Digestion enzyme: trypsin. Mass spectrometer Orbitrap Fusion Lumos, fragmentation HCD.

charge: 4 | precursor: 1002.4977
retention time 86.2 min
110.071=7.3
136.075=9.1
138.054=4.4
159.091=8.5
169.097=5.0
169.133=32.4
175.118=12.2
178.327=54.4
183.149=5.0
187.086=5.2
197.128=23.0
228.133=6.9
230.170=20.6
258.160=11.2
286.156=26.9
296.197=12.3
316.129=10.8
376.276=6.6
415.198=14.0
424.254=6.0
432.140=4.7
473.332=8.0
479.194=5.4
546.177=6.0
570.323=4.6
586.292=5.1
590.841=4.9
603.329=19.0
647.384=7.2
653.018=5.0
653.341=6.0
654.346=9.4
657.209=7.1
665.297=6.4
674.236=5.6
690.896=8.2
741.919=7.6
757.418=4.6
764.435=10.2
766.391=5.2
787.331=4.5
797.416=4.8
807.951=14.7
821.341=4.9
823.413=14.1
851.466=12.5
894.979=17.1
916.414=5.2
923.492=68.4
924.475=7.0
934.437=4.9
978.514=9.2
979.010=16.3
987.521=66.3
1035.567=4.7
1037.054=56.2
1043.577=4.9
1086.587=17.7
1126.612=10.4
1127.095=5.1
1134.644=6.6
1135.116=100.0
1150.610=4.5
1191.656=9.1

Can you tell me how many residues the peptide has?
Number of residues: 34.

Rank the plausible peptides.
VWEYSSSIQNSDNDLPVVQGSSSFSLK[+229.1629]GYPSLMR (prob. 99%)

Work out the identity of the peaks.
175.12 -> y1, 603.33 -> y5, 766.39 -> y6, 823.41 -> y7, 590.84 -> y8++, 647.38 -> y9++, 690.90 -> y10++, 764.44 -> y11++, 807.95 -> y12++, 851.47 -> y13++, 894.98 -> y14++, 923.49 -> y15++, 987.52 -> y16++, 1037.05 -> y17++, 1086.59 -> y18++, 1135.12 -> y19++, 1191.66 -> y20++, 286.16 -> b2, 415.20 -> b3, 665.30 -> b5, 978.51 -> y16-H2O++, 979.01 -> y16-NH3++, 1126.61 -> y19-NH3++, 821.34 -> b7-H2O, 934.44 -> b8-H2O, 258.16 -> a2, 169.13 -> int. PV-CO, 197.13 -> int. PV, 228.13 -> int. VQ, 296.20 -> int. PVV, 316.13 -> int. WE, 424.25 -> int. PVVQ, 432.14 -> int. SDND, 479.19 -> int. WEY, 136.08 -> immonium Y, 159.09 -> immonium W, 230.17 -> intact tag

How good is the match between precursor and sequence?
Referenced to the computed m/z of 1002.4978, the error is -0.1 ppm.

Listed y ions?
y1, y5, y6, y7, y8, y9, y10, y11, y12, y13, y14, y15, y16, y17, y18, y19 and y20.